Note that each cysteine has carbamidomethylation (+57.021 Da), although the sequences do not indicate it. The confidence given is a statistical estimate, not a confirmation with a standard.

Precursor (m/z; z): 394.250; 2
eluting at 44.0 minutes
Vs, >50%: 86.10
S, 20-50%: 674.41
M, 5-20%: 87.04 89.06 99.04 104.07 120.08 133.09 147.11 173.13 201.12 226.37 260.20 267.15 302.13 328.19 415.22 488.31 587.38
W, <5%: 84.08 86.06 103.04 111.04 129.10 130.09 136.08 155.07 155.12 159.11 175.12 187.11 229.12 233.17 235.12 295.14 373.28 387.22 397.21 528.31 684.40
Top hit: LSVDLIK, 99%
Calculated mass: 786.4851 Da | Matched intensity: 74% | Backbone bonds with an ion: 6 of 6
Fragment matches: 84.08 = K-NH3 immonium | 86.10 = L/I immonium | 129.10 = y1-H2O | 130.09 = y1-NH3 | 147.11 = y1 | 159.11 = internal SV-CO | 173.13 = a2 | 187.11 = internal SV | 201.12 = b2 | 229.12 = internal DL | 260.20 = y2 | 302.13 = internal SVD | 328.19 = internal VDL | 373.28 = y3 | 387.22 = a4 | 397.21 = b4-H2O | 415.22 = b4 | 488.31 = y4 | 528.31 = b5 | 587.38 = y5 | 674.41 = y6

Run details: Sample: Homo sapiens. Conditions of this sample: strain: MCF7; material: cells; extract: pan-14-3-3 immunoprecipitation. For digestion, trypsin was used. Precursors were fragmented using HCD; instrument: Orbitrap Exploris 480.